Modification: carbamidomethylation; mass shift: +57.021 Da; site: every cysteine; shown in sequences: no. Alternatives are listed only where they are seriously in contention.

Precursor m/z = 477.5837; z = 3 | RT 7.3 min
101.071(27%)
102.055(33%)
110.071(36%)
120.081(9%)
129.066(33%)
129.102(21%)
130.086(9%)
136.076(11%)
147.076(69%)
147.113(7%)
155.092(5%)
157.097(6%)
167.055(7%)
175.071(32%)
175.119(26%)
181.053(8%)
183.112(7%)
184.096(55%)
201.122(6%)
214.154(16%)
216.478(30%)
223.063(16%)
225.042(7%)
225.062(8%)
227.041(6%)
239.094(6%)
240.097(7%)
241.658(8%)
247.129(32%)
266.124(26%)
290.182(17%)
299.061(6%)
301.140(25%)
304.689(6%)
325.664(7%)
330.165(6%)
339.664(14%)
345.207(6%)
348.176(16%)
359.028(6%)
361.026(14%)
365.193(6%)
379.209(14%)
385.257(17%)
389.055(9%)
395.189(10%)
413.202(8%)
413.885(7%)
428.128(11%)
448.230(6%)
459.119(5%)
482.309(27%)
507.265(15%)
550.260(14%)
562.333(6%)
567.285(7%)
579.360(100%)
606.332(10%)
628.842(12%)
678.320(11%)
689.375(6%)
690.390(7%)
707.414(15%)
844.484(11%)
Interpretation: SSPSK[Succinyl]HQPPPIR, probability 0.99
Monoisotopic mass: 1429.7314 Da
Precursor error: -1.5 ppm
Share of listed intensity explained: 44%
Backbone bonds with an ion: 7 of 11
Protein match: Dihydropyrimidinase-related protein 1 (Crmp1, P97427)
Protein positions: 521-532
Species: Mus musculus
Observed mass: 1429.729 Da
Order not fixed by the main ion series: P3-K5, P10-I11
Fragment matches: 101.071 is imm. Q | 110.071 is imm. H | 147.076 is a2 | 175.071 is b2 | 175.119 is y1 | 241.658 is y4 2+ | 290.182 is y5 2+ | 385.257 is y3 | 395.189 is int. PSK[Succinyl]-H2O | 413.202 is int. PSK[Succinyl] | 482.309 is y4 | 550.260 is int. PSK[Succinyl]H | 562.333 is y5-NH3 | 579.360 is y5 | 628.842 is y10 2+ | 678.320 is int. PSK[Succinyl]HQ | 690.390 is y6-NH3 | 707.414 is y6 | 844.484 is y7

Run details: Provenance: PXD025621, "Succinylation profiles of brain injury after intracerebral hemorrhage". The sample material stems from Mus musculus. Proteins were digested with trypsin. Tandem mass spectra were obtained on Q Exactive HF by means of HCD fragmentation.